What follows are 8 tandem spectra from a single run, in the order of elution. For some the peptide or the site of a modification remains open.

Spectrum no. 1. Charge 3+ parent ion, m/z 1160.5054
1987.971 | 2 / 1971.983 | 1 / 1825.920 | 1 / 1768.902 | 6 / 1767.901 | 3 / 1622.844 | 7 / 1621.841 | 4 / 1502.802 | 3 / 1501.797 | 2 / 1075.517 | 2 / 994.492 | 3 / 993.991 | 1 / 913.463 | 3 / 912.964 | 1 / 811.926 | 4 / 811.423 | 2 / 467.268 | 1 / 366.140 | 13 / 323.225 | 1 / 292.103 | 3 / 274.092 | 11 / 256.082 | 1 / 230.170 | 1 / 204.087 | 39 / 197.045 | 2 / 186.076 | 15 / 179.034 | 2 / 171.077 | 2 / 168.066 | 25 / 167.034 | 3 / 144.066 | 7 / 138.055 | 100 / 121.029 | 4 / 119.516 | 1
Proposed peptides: no confident match

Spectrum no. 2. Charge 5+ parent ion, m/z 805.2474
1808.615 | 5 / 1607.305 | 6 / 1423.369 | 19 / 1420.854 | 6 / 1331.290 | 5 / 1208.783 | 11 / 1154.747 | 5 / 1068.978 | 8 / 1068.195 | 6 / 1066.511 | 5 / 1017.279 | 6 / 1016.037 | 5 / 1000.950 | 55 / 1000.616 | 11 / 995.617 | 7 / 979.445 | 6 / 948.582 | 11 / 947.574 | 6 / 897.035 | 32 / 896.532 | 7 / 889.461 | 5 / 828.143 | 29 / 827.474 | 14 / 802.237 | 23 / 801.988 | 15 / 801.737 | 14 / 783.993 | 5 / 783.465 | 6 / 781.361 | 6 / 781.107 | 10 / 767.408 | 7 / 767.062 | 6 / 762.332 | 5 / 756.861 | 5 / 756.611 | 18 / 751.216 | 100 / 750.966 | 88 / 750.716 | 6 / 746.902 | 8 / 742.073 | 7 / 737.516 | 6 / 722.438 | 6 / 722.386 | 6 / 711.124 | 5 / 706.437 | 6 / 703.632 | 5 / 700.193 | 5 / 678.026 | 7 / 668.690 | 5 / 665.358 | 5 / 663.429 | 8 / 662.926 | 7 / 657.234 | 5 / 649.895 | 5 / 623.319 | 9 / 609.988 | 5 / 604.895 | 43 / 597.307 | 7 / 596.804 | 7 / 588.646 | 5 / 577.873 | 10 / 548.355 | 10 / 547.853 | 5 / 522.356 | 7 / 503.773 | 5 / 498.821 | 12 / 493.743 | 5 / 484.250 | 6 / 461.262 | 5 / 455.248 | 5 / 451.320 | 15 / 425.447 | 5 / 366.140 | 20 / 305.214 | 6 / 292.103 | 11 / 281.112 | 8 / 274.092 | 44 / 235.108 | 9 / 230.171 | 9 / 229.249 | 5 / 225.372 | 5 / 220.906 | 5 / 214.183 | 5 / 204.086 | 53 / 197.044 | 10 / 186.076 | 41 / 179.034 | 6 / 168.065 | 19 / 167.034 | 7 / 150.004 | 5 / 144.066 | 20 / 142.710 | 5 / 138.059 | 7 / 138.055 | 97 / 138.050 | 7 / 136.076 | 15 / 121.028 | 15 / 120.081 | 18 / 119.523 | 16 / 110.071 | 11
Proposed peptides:
1. [TMTpro]-K[TMTpro]SATVIPEIEGIK[TMTpro]AEAK[TMTpro] with O-linked sugar of composition HexNAc2Hex2NeuAc1 (+1021.360 Da); the site is not settled	probable, 90%
Peak annotations: 138.055 = HexNAc fragment oxonium, 144.066 = HexNAc fragment oxonium, 168.065 = HexNAc-2H2O oxonium, 186.076 = HexNAc-H2O oxonium, 204.086 = HexNAc oxonium, 274.092 = NeuAc-H2O oxonium, 292.103 = NeuAc oxonium, 305.214 = whole tag, 366.140 = HexHexNAc oxonium, 451.320 = y1, 498.821 = b4++, 522.356 = y2, 548.355 = b5++, 577.873 = y5++, 604.895 = b6++, 657.234 = HexHexNAcNeuAc oxonium, 662.926 = y7++, 663.429 = y7++ M+1, 722.438 = y4, 737.516 = b1, 750.966 = Y0++++, 751.216 = Y0++++ M+1, 783.993 = y9++, 801.737 = Y1++++, 801.988 = Y1++++ M+1, 802.237 = Y1++++ M+2, 897.035 = y11++, 1000.950 = Y0+++, 1154.747 = y5, 1208.783 = b6

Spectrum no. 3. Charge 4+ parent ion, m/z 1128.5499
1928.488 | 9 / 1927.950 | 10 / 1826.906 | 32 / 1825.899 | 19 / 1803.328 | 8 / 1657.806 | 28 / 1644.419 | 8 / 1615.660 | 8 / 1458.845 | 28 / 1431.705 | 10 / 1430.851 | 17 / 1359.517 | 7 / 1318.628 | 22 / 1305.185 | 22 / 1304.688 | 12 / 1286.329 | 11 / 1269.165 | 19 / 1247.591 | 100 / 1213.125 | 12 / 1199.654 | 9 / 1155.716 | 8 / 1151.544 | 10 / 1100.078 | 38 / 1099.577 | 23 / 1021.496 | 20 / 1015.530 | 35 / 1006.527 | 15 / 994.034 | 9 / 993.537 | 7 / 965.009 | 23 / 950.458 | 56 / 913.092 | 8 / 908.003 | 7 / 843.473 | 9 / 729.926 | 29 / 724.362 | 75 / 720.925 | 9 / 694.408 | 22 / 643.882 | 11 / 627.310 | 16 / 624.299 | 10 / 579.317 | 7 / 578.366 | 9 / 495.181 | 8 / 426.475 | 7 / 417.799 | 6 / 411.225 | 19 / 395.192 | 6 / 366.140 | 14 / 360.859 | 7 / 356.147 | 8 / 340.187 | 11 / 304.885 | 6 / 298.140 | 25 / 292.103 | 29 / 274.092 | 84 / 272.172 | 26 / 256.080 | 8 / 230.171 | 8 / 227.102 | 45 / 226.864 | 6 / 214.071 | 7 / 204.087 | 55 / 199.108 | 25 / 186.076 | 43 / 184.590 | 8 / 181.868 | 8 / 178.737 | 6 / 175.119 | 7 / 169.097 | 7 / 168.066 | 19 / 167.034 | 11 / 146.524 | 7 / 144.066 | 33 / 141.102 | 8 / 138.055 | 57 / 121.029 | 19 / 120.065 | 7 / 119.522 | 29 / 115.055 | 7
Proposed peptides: no peptide assigned

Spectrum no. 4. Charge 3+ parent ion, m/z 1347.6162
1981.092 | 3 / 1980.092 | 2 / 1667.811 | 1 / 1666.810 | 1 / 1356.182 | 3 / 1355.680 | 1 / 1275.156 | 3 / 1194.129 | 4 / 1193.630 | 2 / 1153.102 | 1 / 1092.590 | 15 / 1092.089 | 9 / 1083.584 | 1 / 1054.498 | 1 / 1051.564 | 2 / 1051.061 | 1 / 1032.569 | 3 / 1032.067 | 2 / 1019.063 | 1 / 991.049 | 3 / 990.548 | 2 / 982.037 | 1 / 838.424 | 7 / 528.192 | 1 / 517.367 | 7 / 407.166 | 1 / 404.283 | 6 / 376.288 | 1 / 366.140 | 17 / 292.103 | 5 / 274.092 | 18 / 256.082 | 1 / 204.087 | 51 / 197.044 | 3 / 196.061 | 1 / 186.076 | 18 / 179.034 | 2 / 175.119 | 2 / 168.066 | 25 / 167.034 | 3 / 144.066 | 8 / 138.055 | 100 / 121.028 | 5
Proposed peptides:
1. [TMTpro]-VLPVNVTDYC[Carbamidomethyl]QLVR carrying about 2061 Da of N-glycan of unsettled composition	probable, 90%
Peak annotations: 138.055 = HexNAc fragment oxonium, 144.066 = HexNAc fragment oxonium, 168.066 = HexNAc-2H2O oxonium, 175.119 = y1, 186.076 = HexNAc-H2O oxonium, 204.087 = HexNAc oxonium, 366.140 = HexHexNAc oxonium, 376.288 = a1, 404.283 = b1, 517.367 = b2, 528.192 = Hex2HexNAc oxonium, 838.424 = y6, 990.548 = Y0++, 991.049 = Y0++ M+1, 1054.498 = y8, 1092.089 = Y1++, 1092.590 = Y1++ M+1, 1193.630 = Y2++, 1194.129 = Y2++ M+1, 1355.680 = Y4++, 1356.182 = Y4++ M+1, 1980.092 = Y0, 1981.092 = Y0 M+1

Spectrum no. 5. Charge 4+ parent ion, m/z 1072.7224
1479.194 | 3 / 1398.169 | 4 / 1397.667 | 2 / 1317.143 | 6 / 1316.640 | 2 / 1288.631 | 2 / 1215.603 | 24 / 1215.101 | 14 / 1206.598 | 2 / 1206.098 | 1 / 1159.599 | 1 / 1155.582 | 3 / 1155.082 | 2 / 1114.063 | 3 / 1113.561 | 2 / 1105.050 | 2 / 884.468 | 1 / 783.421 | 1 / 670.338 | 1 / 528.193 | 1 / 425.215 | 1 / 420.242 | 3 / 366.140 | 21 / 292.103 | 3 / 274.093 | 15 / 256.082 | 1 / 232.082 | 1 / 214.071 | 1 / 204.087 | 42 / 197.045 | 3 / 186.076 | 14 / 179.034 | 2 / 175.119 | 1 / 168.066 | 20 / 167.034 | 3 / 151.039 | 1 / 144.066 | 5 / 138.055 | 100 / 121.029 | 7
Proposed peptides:
1. [TMTpro]-DYSLTFGAINQTWSYR, glycosylated (about 2061 Da of glycan, composition uncertain), taking the precursor as the M+1 isotope peak	probable, 90%
Peak annotations: 138.055 = HexNAc fragment oxonium, 144.066 = HexNAc fragment oxonium, 168.066 = HexNAc-2H2O oxonium, 175.119 = y1, 186.076 = HexNAc-H2O oxonium, 204.087 = HexNAc oxonium, 366.140 = HexHexNAc oxonium, 420.242 = b1, 425.215 = y3, 528.193 = Hex2HexNAc oxonium, 670.338 = b3, 783.421 = b4, 884.468 = b5, 1113.561 = Y0++, 1114.063 = Y0++ M+1, 1159.599 = b8, 1215.101 = Y1++, 1215.603 = Y1++ M+1, 1316.640 = Y2++, 1317.143 = Y2++ M+1, 1397.667 = Y3++, 1398.169 = Y3++ M+1

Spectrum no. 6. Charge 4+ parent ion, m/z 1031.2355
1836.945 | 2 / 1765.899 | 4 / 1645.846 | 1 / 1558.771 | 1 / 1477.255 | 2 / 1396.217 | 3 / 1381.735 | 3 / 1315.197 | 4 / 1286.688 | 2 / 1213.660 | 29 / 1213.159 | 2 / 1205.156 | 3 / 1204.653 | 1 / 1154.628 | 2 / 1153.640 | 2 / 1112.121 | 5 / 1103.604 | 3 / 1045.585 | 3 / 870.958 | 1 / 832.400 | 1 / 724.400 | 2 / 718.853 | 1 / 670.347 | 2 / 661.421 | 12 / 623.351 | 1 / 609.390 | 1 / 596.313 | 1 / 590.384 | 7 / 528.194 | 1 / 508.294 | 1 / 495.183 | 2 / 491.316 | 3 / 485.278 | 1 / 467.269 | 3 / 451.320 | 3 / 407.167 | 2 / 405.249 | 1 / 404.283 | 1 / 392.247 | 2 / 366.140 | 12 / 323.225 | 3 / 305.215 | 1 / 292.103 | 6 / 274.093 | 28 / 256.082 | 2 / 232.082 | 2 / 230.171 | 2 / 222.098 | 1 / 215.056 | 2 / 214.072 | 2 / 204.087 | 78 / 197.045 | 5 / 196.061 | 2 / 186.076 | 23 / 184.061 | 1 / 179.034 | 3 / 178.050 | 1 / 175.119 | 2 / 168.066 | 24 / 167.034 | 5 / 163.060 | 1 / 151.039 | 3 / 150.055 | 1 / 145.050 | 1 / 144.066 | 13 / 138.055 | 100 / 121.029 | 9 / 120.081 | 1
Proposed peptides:
1. [TMTpro]-SVVAPATDGGLN[Glycan:HexNAc4Hex4Fuc1NeuAc1]LTSTFLR picked at isotope +1	probable, 90%
Peak annotations: 120.081 = Imm-F, 138.055 = HexNAc fragment oxonium, 144.066 = HexNAc fragment oxonium, 168.066 = HexNAc-2H2O oxonium, 175.119 = y1, 186.076 = HexNAc-H2O oxonium, 204.087 = HexNAc oxonium, 274.093 = NeuAc-H2O oxonium, 292.103 = NeuAc oxonium, 305.215 = whole tag, 366.140 = HexHexNAc oxonium, 392.247 = b1, 491.316 = b2, 528.194 = Hex2HexNAc oxonium, 590.384 = b3, 623.351 = y5, 661.421 = b4, 724.400 = y6, 1045.585 = b8, 1112.121 = Y0++, 1213.660 = Y1++, 1286.688 = Y1+Fuc++, 1315.197 = Y2++, 1396.217 = Y3++, 1477.255 = Y4++

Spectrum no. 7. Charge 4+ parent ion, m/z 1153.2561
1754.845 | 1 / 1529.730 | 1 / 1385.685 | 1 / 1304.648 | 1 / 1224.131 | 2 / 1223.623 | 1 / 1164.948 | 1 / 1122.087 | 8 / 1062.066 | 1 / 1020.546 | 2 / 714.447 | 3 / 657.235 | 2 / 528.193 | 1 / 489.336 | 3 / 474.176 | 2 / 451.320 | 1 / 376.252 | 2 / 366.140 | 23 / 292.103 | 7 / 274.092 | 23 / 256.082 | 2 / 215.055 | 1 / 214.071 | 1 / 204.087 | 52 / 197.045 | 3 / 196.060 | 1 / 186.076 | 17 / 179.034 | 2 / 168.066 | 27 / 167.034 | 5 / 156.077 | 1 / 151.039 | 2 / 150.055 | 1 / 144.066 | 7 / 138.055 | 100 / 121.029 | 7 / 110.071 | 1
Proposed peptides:
1. [TMTpro]-ALPQPQN[Glycan:HexNAc5Hex6NeuAc2]VTSLLGC[Carbamidomethyl]TH	probable, 90%
Peak annotations: 110.071 = Imm-H, 138.055 = HexNAc fragment oxonium, 144.066 = HexNAc fragment oxonium, 156.077 = y1, 168.066 = HexNAc-2H2O oxonium, 186.076 = HexNAc-H2O oxonium, 204.087 = HexNAc oxonium, 274.092 = NeuAc-H2O oxonium, 292.103 = NeuAc oxonium, 366.140 = HexHexNAc oxonium, 376.252 = b1, 474.176 = y4, 489.336 = b2, 528.193 = Hex2HexNAc oxonium, 657.235 = HexHexNAcNeuAc oxonium, 714.447 = b4, 1020.546 = Y0++, 1122.087 = Y1++, 1223.623 = Y2++, 1224.131 = Y2++ M+1, 1304.648 = Y3++, 1385.685 = Y4++

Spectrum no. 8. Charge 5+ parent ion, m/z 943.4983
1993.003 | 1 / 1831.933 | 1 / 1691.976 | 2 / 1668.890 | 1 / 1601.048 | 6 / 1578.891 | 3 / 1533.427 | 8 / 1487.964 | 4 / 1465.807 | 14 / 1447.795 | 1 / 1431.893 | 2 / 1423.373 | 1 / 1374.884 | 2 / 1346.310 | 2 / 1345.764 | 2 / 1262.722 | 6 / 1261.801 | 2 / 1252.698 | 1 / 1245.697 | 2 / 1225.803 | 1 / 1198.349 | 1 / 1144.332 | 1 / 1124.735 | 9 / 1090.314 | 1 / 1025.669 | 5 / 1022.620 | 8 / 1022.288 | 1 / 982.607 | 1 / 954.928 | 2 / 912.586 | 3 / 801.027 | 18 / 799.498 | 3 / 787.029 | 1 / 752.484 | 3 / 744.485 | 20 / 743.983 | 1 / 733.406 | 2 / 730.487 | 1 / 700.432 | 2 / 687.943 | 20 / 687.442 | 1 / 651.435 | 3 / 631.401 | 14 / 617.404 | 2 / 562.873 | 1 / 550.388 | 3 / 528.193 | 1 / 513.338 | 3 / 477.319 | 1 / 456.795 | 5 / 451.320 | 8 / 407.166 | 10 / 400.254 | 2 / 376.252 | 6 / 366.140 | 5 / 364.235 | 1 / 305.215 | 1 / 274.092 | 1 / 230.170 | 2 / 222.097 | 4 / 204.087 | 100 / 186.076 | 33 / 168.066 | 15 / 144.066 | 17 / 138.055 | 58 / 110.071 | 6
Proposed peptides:
1. [TMTpro]-APLGGVILVHLIIPGLNETTVK[TMTpro] plus an N-glycan near 1851 Da; its composition is open	probable, 90%
Peak annotations: 110.071 = Imm-H, 138.055 = HexNAc fragment oxonium, 144.066 = HexNAc fragment oxonium, 168.066 = HexNAc-2H2O oxonium, 186.076 = HexNAc-H2O oxonium, 204.087 = HexNAc oxonium, 305.215 = whole tag, 364.235 = int(HLI), 366.140 = HexHexNAc oxonium, 376.252 = b1, 451.320 = y1, 477.319 = int(HLII), 528.193 = Hex2HexNAc oxonium, 550.388 = y2, 631.401 = b10++, 651.435 = y3, 687.943 = b11++, 700.432 = b5, 744.485 = b12++, 752.484 = y4, 799.498 = b6, 801.027 = b13++, 912.586 = b7, 954.928 = Y0+++, 1022.620 = Y1+++, 1025.669 = b8, 1090.314 = Y2+++, 1124.735 = b9, 1144.332 = Y3+++, 1198.349 = Y4+++, 1245.697 = y9-NH3, 1261.801 = b10, 1262.722 = y9, 1374.884 = b11, 1431.893 = Y0++, 1487.964 = b12, 1533.427 = Y1++, 1601.048 = b13

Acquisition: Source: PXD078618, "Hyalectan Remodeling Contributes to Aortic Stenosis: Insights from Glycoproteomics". This one is from Homo sapiens. Recorded for this sample: material: aortic valve leaflet; extract: guanidine HCl extract, glycopeptide enriched (HILIC-Z); multiplexed groups: control valve, noncalcified and calcified regions of diseased valve, pooled reference. The proteins underwent trypsin digestion. Instrument used: Orbitrap Ascend. Fragmentation used: HCD.